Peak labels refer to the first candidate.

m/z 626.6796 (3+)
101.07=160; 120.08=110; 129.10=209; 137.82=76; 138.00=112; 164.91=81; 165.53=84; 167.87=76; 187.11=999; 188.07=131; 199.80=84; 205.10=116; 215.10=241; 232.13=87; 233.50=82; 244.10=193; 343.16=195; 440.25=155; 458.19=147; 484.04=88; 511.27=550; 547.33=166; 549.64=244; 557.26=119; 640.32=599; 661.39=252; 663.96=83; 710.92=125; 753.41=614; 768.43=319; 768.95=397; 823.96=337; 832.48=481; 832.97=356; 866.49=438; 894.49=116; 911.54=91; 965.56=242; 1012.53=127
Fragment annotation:
187.11	a2
753.41	y7
640.32	y6
511.27	y5
832.48	y15++
866.49	y8
823.96	y15-NH3++
768.43	y14++
661.39	y12++
965.56	y9
215.10	b2
343.16	b3
244.10	int QD
547.33	y10++
101.07	immonium Q
440.25	y4
458.19	b4
1012.53	b9
710.92	y13++
557.26	b5
Top candidate: DVQDVVEKVLIEAGHAR
Confidence: 0.99
Runners-up: n/a
Elemental formula: C81H136N24O27 | Explained intensity: 71% | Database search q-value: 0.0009 | Observed mass: 1877.017 Da

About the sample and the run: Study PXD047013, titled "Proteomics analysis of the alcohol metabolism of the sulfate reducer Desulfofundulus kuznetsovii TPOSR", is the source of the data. The material is from Desulfofundulus sp. TPOSR. Conditions of this sample: strain: TPOSR (DSM 110707); genome: GCF_011393055.1; material: cells; treatment: methanol (20 mM) as electron donor; time: mid-exponential phase. Protease for the digest: trypsin. For these measurements the instrument was Orbitrap Exploris 480 and fragmentation was done by HCD.